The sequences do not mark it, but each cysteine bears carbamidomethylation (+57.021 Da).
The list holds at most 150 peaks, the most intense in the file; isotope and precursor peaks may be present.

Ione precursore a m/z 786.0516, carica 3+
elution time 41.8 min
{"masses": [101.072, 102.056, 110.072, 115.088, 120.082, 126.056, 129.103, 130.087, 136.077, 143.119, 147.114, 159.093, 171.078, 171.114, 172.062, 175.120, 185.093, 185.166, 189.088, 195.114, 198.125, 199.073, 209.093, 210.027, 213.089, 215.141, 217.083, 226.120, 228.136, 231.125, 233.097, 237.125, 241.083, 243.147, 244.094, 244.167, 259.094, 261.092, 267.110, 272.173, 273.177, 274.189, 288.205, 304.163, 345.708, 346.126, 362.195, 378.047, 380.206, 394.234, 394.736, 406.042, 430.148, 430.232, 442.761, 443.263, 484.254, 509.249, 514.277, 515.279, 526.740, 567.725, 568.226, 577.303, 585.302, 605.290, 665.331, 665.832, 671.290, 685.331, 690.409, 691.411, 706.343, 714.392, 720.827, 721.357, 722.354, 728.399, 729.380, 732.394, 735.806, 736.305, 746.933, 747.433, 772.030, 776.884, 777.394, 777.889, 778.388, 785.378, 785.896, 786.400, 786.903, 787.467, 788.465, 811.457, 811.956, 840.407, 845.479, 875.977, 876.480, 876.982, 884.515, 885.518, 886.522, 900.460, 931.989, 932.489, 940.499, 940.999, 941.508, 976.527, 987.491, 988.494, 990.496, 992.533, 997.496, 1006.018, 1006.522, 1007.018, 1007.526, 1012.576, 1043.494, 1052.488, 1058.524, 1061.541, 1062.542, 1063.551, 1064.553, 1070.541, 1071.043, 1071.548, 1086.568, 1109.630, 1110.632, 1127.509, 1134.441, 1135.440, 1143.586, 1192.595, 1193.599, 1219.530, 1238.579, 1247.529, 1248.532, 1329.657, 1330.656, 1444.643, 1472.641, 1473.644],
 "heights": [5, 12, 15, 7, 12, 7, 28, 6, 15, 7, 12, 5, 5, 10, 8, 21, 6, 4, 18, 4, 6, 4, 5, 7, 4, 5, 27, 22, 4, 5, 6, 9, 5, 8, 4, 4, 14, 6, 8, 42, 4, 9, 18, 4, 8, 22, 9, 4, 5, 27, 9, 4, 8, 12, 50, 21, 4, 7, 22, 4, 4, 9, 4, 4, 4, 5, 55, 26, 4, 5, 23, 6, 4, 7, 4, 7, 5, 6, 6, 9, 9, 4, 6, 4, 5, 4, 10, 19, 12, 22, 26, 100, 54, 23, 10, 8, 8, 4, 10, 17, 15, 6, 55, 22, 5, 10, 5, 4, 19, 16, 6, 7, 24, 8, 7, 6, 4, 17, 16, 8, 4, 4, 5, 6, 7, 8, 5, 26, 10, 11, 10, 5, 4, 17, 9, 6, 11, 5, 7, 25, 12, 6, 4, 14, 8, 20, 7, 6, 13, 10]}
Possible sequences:
1. SEEMEEENRIPQPPPIAHPR, 0.99
Calculated monoisotopic mass: 2355.1277 Da
Precursor mass error: +2.2 ppm
Matched intensity: 41%
Protein: RILP-like protein 1 (RILPL1, Q5EBL4)
Residues: 325-344
Protein's organism: Homo sapiens
Residues the ladder does not order: S1-E2, N8-R9, P15-H18
Ion assignments: 175.120 y1, 272.173 y2, 690.409 y6, 345.708 y6²⁺, 394.234 y7²⁺, 884.515 y8, 442.761 y8²⁺, 1012.576 y9, 1109.630 y10, 746.933 y13²⁺, 811.457 y14²⁺, 875.977 y15²⁺, 940.499 y16²⁺, 1006.018 y17²⁺, 1070.541 y18²⁺, 217.083 b2, 346.126 b3, 1134.441 b9, 567.725 b9²⁺, 1247.529 b10, 1472.641 b12, 931.989 y16-NH3²⁺, 997.496 y17-NH3²⁺, 1061.541 y18-H2O²⁺, 199.073 b2-H2O, 189.088 a2, 1219.530 a10, 1444.643 a12, 101.072 imm(Q), 102.056 imm(E), 110.072 imm(H), 273.177 y2 M+1, 394.736 y7²⁺ M+1, 443.263 y8²⁺ M+1, 568.226 b9²⁺ M+1, 691.411 y6 M+1, 747.433 y13²⁺ M+1, 811.956 y14²⁺ M+1, 876.480 y15²⁺ M+1, 876.982 y15²⁺ M+2, 885.518 y8 M+1, 886.522 y8 M+2, 932.489 y16-NH3²⁺ M+1, 940.999 y16²⁺ M+1, 941.508 y16²⁺ M+2, 1006.522 y17²⁺ M+1, 1007.018 y17²⁺ M+2, 1007.526 y17²⁺ M+3, 1071.043 y18²⁺ M+1, 1071.548 y18²⁺ M+2, 1110.632 y10 M+1, 1135.440 b9 M+1, 1248.532 b10 M+1, 1473.644 b12 M+1

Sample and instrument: The origin of the sample is Homo sapiens. The sample: material: kidney tissue; method: LC-MS/MS, Q Exactive HF. Proteolytic enzyme: trypsin. Fragment ions were generated by HCD.